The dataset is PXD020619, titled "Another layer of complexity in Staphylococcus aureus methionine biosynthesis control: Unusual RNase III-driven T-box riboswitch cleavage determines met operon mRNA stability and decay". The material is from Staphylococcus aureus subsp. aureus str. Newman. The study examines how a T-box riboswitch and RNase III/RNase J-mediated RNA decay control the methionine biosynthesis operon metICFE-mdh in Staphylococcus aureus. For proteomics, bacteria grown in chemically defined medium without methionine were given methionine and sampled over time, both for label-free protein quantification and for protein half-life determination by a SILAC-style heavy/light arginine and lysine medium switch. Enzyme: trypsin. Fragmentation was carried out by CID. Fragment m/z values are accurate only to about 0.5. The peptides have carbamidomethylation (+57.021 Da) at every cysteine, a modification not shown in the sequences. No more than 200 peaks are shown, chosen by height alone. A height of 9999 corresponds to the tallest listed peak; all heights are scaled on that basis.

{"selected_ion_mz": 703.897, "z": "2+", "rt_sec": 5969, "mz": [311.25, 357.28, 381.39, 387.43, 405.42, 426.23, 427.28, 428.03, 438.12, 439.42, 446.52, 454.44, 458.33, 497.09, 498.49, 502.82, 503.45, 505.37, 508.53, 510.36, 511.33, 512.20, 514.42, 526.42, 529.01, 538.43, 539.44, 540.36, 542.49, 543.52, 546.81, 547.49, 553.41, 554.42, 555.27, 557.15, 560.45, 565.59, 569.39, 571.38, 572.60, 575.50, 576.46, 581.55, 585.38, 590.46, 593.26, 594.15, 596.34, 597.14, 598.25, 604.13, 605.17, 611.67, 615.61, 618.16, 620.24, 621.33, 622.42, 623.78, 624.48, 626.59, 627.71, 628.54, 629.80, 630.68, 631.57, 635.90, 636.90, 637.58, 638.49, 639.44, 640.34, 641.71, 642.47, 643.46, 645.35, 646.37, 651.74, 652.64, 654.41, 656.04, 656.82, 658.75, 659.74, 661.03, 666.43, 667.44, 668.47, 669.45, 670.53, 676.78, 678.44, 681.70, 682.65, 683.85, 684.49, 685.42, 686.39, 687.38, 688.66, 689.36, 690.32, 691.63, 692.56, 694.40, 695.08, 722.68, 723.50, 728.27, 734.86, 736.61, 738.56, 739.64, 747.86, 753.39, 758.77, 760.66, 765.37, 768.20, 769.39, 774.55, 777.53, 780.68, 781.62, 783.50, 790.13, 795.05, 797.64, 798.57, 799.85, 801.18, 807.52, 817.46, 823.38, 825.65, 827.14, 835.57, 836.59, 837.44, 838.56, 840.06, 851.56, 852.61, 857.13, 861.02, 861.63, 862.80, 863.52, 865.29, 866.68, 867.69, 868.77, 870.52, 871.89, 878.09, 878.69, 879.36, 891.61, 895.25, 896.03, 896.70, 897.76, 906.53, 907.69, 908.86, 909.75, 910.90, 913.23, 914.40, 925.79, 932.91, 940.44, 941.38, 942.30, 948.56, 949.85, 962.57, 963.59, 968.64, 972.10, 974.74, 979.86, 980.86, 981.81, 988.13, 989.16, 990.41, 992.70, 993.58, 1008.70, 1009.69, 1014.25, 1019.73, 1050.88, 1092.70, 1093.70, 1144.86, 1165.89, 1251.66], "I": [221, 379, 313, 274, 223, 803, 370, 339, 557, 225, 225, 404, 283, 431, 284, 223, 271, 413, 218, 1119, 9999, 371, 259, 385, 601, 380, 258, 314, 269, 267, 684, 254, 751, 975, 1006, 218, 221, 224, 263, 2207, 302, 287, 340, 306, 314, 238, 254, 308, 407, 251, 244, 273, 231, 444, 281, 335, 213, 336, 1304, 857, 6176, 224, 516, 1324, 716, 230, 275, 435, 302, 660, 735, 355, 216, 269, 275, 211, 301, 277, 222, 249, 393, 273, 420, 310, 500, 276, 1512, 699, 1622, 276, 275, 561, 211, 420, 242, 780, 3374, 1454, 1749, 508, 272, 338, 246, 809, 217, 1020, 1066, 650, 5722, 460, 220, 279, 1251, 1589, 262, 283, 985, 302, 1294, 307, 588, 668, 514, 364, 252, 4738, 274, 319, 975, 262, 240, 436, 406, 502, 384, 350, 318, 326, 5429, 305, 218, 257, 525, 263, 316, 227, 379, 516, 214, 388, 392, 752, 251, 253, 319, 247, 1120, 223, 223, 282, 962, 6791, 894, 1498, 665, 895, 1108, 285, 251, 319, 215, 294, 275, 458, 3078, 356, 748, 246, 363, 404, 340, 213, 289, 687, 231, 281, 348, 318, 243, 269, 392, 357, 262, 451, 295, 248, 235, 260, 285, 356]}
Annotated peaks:
ion	m/z
b4	357.28
b5	458.33
y4	511.33
y4 13C	512.20
b6-H2O	553.41
b6	571.38
y5	624.48
b7-H2O	666.43
b7-H2O 13C	667.44
y12++	668.47
b7	684.49
b7 13C	685.42
prec-H2O++	695.08
y6	723.50
b8	783.50
y7	836.59
y7 13C	837.44
b9-H2O	878.69
b9	896.70
b9 13C	897.76
Top candidate: AAVDTLIVIPNDR[Label:13C(6)15N(4)], probability 99%
Calculated mass: 1405.7804 Da | Explained intensity: 41% | Precursor neutral mass: 1405.779 Da